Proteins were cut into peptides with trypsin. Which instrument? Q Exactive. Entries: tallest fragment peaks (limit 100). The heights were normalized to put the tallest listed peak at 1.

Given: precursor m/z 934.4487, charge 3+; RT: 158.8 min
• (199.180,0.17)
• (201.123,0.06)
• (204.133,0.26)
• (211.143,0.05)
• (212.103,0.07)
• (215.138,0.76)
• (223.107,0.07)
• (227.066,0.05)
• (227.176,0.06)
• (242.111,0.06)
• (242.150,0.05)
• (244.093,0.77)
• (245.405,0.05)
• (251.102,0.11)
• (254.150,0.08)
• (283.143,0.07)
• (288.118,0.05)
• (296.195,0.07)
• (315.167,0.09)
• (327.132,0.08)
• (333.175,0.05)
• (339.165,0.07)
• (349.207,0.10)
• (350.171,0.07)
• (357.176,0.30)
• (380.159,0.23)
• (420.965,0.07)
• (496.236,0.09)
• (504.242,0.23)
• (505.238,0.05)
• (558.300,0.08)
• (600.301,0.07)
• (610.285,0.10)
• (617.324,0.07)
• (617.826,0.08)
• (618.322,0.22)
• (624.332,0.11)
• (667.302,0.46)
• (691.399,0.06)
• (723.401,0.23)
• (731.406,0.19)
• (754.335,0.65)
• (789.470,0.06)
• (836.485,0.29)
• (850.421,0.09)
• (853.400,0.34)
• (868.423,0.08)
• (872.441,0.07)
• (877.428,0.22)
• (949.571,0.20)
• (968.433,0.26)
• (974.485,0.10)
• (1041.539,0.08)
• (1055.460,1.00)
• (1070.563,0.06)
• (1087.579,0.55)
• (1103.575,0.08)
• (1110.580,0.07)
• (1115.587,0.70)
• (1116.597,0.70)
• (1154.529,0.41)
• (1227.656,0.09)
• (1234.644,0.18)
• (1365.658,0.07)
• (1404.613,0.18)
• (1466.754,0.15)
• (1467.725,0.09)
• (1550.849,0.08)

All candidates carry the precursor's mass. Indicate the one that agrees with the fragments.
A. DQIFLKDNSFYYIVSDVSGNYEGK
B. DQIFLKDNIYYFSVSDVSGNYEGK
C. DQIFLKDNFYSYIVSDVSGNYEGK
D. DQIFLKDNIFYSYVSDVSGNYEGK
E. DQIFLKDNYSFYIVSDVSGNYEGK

Answer: D
Matched ions (b and y): 15 for A, 16 for B, 15 for C, 19 for D and 15 for E.

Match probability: 99%
Peak annotations:
y2 204.13
internal YS-CO 223.11
b2-NH3 227.07
internal QI 242.15
b2 244.09
internal YS 251.10
y3-H2O 315.17
y3 333.18
b3-H2O 339.17
internal SYV 350.17
b3 357.18
y4 496.24
b4 504.24
b5-NH3 600.30
y5 610.29
b5 617.32
b10 2+ 617.83
y6 667.30
y7 754.34
y8 853.40
y9 968.43
b8 974.49
y10 1055.46
b9-NH3 1070.56
b9 1087.58
y11 1154.53
b10 1234.64
y13 1404.61
b12-NH3 1467.73